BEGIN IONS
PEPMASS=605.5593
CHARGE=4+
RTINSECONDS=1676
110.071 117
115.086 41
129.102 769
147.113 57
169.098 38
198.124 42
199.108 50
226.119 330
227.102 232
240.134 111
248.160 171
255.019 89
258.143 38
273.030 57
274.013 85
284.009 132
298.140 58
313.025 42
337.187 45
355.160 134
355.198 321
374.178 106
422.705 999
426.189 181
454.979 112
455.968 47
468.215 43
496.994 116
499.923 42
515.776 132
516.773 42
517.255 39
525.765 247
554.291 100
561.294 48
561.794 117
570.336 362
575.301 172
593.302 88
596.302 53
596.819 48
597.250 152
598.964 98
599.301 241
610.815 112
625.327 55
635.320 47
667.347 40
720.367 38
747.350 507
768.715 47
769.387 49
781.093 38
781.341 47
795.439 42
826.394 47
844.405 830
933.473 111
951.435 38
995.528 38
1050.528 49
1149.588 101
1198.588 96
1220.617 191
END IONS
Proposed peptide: PQEAKPQEAAVAPEKPPASDETK with an M+1 precursor
Estimated confidence: strong, 90%
Alternative assignments: none in contention
Formula: C104H168N28O38
Calculated mass: 2417.2074 Da
Precursor neutral mass: 2418.208 Da (M+1 peak)
Order not fixed by the main ion series: P1-Q2, A4-K5, P6-A9, P13-K15, P17-E21
Peak annotations:
| m/z | ion |
|---|---|
| 422.71 | y8²⁺ |
| 844.41 | y8 |
| 129.10 | y1-H2O |
| 747.35 | y7 |
| 226.12 | b2 |
| 355.20 | internal-PEK |
| 525.77 | b10²⁺ |
| 227.10 | internal-PE |
| 1220.62 | b12 |
| 575.30 | b11²⁺ |
| 248.16 | y2 |
| 597.25 | internal-PPASDE |
| 355.16 | b3 |
| 610.82 | b12²⁺ |
| 240.13 | internal-EK-H2O |
| 374.18 | y7²⁺ |
| 1149.59 | b11 |
| 554.29 | b5 |
| 1198.59 | y11 |
| 298.14 | internal-APE |
| 147.11 | y1 |
| 596.30 | internal-PQEAAV |
| 199.11 | internal-PE-CO |
| 1050.53 | b10 |
| 635.32 | y12²⁺ |
| 826.39 | y8-H2O |
| 337.19 | internal-PEK-H2O |
| 198.12 | a2 |
| 516.77 | y20⁴⁺ |
| 517.26 | b10-NH3²⁺ |
| 169.10 | internal-AP |
| 720.37 | y14²⁺ |
| 258.14 | internal-EK |

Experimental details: Source organism: Homo sapiens. Tandem mass spectra were obtained by HCD.